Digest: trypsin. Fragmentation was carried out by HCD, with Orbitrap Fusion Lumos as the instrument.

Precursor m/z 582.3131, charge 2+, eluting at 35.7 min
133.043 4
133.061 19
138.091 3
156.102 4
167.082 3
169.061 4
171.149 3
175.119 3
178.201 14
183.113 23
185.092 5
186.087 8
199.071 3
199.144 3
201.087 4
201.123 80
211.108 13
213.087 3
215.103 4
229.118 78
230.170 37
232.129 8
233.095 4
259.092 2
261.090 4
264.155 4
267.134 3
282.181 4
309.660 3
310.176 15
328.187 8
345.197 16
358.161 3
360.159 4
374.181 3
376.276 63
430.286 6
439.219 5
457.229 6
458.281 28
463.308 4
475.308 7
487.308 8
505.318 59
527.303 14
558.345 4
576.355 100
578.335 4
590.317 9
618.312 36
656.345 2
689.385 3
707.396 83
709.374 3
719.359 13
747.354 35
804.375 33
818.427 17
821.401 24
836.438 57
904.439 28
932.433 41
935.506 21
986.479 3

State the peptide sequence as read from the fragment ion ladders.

The precursor sits at m/z 582.3131 with charge 2+, so the neutral mass is 1162.612 Da.

y series, reading in from the C-terminus, initial value water plus a proton (19.018):
y1 376.276: +357.258 = K(+229.16)
y2 505.318: +129.042 = E
y3 576.355: +71.037 = A
y4 707.396: +131.041 = M
y5 836.438: +129.042 = E
y6 935.506: +99.068 = V
Subtract the last y ion from the whole peptide (MH+): 228.11 = a mass that would fit D + L/I, or E + V, or M + P

b series | from N-terminus | start H+ (1.007):
b2 229.118: +228.111 = a mass that would fit D + L/I, or E + V, or M + P
b3 328.187: +99.069 = V
b4 457.229: +129.042 = E

Reading, N- to C-terminus: <gap 228.111>VEMAEK(+229.16) (unresolved stretches are given as masses).

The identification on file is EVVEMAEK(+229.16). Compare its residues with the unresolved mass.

EV weighs 228.111, for the gap of 228.111.
Whole peptide: calculated 1162.611 Da, measured 1162.612.

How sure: 0.99
Ion assignments:
y3	576.355
y4	707.396
a2	201.123
b2	229.118
y1	376.276
y2	505.318
y5	836.438
whole tag	230.170
y6	935.506
y5-18	818.427
y4-18^2	345.197
b3-18	310.176
b2-18	211.108
b3	328.187
y2-18	487.308
b4	457.229
b4-18	439.219
int(EM)	261.090
int(VEM)	360.159
int(EM-28)	233.095
y3-18	558.345
int(AE)	201.087
int(VV)	199.144
int(VV-28)	171.149
y4-18	689.385